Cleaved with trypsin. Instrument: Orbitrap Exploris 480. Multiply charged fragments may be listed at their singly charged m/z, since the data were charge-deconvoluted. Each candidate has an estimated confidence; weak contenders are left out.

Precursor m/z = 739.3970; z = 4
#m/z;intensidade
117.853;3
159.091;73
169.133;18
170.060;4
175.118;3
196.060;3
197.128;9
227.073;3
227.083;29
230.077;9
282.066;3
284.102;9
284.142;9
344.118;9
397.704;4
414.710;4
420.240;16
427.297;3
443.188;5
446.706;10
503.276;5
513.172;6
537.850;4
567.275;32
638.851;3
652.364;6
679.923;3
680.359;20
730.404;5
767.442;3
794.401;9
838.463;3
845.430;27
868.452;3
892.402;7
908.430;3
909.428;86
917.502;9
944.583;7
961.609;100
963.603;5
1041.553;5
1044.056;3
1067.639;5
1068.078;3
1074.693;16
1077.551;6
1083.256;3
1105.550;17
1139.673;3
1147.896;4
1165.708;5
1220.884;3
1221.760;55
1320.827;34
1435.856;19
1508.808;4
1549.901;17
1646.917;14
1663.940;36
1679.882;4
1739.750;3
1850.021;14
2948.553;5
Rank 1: [TMTpro]-DM[Oxidation]INDPVWNNDVFLPTVGK[TMTpro]R [99%]
Modifications: a TMTpro tag on the N-terminus, oxidation on M2 and a TMTpro tag on K19 | Chemical formula: C120[13C]14H210N30[15N]4O38S | Intensity explained: 80% | Cleavages seen: 14 of 19 | Measured neutral mass: 2953.559 Da
Peak assignments: [(961.609, "y6"), (909.428, "b5"), (159.091, "immonium W"), (1221.760, "y8"), (1663.940, "y12"), (1320.827, "y9"), (567.275, "b2"), (845.430, "b5-CH4SO"), (680.359, "b3"), (1435.856, "y10"), (169.133, "internal PV-CO"), (1105.550, "b7"), (1549.901, "y11"), (420.240, "b1"), (1074.693, "y7"), (1646.917, "y12-NH3"), (1850.021, "y13"), (794.401, "b4"), (197.128, "internal PV"), (344.118, "internal NND"), (230.077, "internal ND"), (944.583, "y6-NH3"), (892.402, "b5-NH3"), (652.364, "a3"), (1077.551, "a7"), (1041.553, "b7-CH4SO"), (503.276, "b2-CH4SO"), (443.188, "internal NNDV"), (730.404, "b4-CH4SO"), (537.850, "y7++"), (175.118, "y1")]